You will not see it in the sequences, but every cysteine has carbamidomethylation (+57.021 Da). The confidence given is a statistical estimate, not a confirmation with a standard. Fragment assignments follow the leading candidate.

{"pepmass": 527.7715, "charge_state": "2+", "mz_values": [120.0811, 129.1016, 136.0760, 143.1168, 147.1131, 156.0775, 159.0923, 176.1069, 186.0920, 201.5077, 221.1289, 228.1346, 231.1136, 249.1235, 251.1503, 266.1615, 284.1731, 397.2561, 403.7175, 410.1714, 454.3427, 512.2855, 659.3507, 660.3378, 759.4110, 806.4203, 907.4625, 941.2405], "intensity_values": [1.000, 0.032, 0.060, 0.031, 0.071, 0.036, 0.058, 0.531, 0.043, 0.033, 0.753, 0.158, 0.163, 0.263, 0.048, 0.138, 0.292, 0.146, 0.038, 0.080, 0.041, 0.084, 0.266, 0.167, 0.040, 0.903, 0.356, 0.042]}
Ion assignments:
  147.1131 y1
  284.1731 y2
  397.2561 y3
  512.2855 y4
  659.3507 y5
  806.4203 y6
  403.7175 y6 2+
  907.4625 y7
  249.1235 b2
  129.1016 y1-H2O
  266.1615 y2-H2O
  231.1136 b2-H2O
  221.1289 a2
  251.1503 internal IH
  410.1714 internal FFD
  120.0811 imm F
Sequences that fit:
1. FTFFDIHK, probability 99%
Modified residues: none | Elemental formula: C53H71N11O12 | Share of listed intensity explained: 79% | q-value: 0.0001 | Organism: Trichoplusia ni

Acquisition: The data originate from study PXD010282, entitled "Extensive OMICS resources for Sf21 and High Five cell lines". Species listed for the study: Spodoptera frugiperda and Trichoplusia ni. Recorded for this sample: strain: High Five; material: cells; extract: tryptic peptides, high pH reversed-phase prefractionated; method: MaxQuant Andromeda peak list, HCD FTMS. Proteins were subjected to digestion with trypsin. Charge deconvolution was applied to those fragments whose charge was readable.